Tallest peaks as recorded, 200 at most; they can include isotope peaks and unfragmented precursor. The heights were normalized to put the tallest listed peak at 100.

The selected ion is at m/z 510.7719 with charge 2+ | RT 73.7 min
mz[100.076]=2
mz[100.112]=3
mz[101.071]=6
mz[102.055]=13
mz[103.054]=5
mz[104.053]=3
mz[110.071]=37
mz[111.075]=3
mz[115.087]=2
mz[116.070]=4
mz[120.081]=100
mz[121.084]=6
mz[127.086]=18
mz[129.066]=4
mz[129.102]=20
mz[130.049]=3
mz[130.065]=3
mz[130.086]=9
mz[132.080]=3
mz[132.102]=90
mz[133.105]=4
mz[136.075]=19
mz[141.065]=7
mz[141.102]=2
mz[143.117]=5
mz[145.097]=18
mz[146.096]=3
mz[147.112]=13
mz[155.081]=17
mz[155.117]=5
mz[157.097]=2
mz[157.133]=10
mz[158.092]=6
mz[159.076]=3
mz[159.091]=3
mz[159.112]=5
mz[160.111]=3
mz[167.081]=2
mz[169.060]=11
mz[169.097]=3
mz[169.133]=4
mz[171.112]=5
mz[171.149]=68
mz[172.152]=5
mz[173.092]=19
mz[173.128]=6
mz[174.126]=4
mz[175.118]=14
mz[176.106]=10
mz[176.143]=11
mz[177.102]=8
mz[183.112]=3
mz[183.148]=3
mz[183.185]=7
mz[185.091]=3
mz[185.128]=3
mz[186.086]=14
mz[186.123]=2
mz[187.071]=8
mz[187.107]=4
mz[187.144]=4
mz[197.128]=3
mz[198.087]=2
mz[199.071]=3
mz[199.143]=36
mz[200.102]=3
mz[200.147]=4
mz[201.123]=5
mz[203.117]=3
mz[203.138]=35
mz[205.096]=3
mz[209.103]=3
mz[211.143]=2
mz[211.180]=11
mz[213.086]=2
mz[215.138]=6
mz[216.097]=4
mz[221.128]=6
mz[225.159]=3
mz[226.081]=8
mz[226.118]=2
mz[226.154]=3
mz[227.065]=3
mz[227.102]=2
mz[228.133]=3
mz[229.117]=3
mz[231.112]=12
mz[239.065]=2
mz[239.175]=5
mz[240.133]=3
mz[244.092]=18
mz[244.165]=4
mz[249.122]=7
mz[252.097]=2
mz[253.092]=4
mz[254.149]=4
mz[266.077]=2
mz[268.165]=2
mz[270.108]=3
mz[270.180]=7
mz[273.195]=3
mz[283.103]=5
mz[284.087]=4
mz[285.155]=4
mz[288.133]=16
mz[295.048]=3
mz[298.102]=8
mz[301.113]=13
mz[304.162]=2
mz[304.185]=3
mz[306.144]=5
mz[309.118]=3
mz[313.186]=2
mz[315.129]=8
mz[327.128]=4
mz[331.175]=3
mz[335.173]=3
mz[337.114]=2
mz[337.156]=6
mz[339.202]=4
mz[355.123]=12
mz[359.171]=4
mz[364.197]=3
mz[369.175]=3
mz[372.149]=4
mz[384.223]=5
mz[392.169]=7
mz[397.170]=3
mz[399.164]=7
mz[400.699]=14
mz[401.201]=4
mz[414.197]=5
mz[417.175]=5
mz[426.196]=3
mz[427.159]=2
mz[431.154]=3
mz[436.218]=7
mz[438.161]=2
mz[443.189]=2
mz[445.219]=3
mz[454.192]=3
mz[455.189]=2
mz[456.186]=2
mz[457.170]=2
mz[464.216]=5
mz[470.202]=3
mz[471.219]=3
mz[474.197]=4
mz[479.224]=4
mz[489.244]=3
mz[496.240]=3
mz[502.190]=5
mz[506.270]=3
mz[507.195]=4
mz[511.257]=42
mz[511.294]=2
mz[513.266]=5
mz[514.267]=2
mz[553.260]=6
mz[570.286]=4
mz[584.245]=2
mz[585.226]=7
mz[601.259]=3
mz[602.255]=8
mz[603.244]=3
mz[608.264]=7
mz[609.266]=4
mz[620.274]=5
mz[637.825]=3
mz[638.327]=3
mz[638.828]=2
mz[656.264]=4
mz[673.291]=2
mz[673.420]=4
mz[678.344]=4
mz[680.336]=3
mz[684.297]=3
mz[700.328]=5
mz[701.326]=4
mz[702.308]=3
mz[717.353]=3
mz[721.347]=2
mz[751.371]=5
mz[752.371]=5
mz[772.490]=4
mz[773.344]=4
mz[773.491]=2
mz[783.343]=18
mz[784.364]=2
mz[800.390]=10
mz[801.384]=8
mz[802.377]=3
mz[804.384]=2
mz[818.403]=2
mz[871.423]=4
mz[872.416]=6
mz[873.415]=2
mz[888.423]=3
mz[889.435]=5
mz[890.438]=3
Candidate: VVANEGFTAL (confidence 0.99)
Modifications: none
Elemental formula: C46H73N11O15
Calculated monoisotopic mass: 1019.5288 Da
Explained intensity: 36%
Bond coverage: 8 of 9
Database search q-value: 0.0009
From protein: ADP/ATP translocase (Bm5459, A0A0I9N461)
Residues: 278-287
Measured neutral mass: 1019.529 Da
Peptide ends: one end was not made by the enzyme
Ion assignments:
- y1, 132.102
- y2, 203.138
- y3, 304.185
- b2, 199.143
- b3, 270.180
- b4, 384.223
- b5, 513.266
- b6, 570.286
- b7, 717.353
- b8, 818.403
- b9, 889.435
- y2-H2O, 185.128
- y8-H2O, 804.384
- b5-NH3, 496.240
- b6-NH3, 553.260
- b7-NH3, 700.328
- b8-H2O, 800.390
- b9-H2O, 871.423
- b9-NH3, 872.416
- a2, 171.149
- int. NEG-H2O, 283.103
- int. VAN, 285.155
- int. GFT-H2O, 288.133
- int. NEG, 301.113
- int. GFT, 306.144
- int. ANE, 315.129
- int. ANEG, 372.149
- int. VANE, 414.197
- Imm-E, 102.055
- Imm-F, 120.081
- Imm-F M+1, 121.084
- y1 M+1, 133.105
- a2 M+1, 172.152
- b2 M+1, 200.147
- b5 M+1, 514.267
- b7-NH3 M+1, 701.326
- b9-NH3 M+1, 873.415
- b9 M+1, 890.438

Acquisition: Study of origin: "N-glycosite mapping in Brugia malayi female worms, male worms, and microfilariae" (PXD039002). In terms of species, the sample is from Brugia malayi. Recorded for this sample: material: microfilariae; time: microfilariae; treatment: PNGase F deglycosylation in 18O water; extract: total tryptic peptides (no enrichment). The proteins had been digested by trypsin. MS instrument: Q Exactive | fragmentation: HCD.